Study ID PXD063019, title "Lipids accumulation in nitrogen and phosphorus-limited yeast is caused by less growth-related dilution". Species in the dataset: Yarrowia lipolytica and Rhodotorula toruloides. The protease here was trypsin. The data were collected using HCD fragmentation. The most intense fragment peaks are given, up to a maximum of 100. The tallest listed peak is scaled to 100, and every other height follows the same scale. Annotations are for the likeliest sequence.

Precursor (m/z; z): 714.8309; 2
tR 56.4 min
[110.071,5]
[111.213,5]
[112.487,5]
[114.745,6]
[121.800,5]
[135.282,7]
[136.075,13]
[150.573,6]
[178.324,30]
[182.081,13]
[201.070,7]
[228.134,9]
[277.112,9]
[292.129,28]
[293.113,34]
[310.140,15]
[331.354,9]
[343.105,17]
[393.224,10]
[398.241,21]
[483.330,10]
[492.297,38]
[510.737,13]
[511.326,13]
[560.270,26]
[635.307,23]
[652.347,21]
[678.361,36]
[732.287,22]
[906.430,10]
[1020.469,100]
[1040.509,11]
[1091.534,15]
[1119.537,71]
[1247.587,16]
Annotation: 182.081 (y1) | 310.140 (y2) | 393.224 (b4) | 492.297 (b5) | 678.361 (b7) | 906.430 (b8) | 1020.469 (b9) | 510.737 (b9++) | 1119.537 (b10) | 560.270 (b10++) | 1247.587 (b11) | 292.129 (y2-H2O) | 293.113 (y2-NH3) | 1091.534 (a10) | 110.071 (imm. H) | 136.075 (imm. Y)
Top hit: HVGVVGEC(nem)NVQY
Probability correct: 0.99
Modified residues: N-ethylmaleimide on C8; Molecular formula: C62H93N17O20S; Intensity explained: 65%; Bond coverage: 7 of 11; Neutral mass: 1427.647 Da; Stretches of unproven order: H1-V4, G6-E7